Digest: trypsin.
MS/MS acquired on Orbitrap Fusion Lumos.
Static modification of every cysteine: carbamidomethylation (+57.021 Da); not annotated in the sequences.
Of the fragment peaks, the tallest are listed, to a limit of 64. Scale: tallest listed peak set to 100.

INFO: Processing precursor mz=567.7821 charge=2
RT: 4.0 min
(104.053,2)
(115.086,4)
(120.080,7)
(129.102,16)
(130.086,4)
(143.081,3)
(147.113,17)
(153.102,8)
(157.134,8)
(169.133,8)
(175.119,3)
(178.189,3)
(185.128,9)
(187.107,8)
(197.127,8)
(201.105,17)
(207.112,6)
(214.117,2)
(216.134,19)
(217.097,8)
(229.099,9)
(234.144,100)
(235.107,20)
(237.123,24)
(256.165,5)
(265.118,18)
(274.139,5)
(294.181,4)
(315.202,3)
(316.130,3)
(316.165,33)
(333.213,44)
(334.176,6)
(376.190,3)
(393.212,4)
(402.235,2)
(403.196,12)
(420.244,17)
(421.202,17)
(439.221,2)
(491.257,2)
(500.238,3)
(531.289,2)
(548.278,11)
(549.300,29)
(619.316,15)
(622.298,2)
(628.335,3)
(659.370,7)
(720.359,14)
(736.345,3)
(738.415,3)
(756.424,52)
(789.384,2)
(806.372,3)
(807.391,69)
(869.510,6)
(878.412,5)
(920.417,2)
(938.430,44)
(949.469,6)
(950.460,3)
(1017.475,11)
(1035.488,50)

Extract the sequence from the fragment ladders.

Converting the precursor at m/z 567.7821 (2+) to neutral mass gives 1133.550 Da.

y series, reading in from the C-terminus, initial value water plus a proton (19.018):
y1 175.119: +156.101 = R
y 491.257: +316.138 = a gap that may be C(+57.02) + R (this step gives no order)
y 548.278: +57.021 = G
y 619.316: +71.038 = A
y 720.359: +101.043 = T
y 807.391: +87.032 = S
y 938.430: +131.039 = M
y 1035.488: +97.058 = P
The last y ion falls 99.07 short of MH+, which corresponds to V

The steps fix VPMSTAG[gap 316.138]R, where a mass stands for residues that they leave open.

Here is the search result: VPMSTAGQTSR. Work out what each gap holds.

Gap 316.138 -> QTS (316.138)
Total: 1133.550 Da calculated, 1133.550 Da from the precursor.

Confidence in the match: 0.99
Fragment assignments: imm(M) (104.053) | a2+ (169.133) | y1+ (175.119) | b2+ (197.127) | int(PMS) (316.130) | y4+ (491.257) | y5+ (548.278) | y6+ (619.316) | y7+ (720.359) | y8-H2O+ (789.384) | y8+ (807.391) | y9-H2O+ (920.417) | y9+ (938.430) | y10-H2O+ (1017.475) | y10+ (1035.488)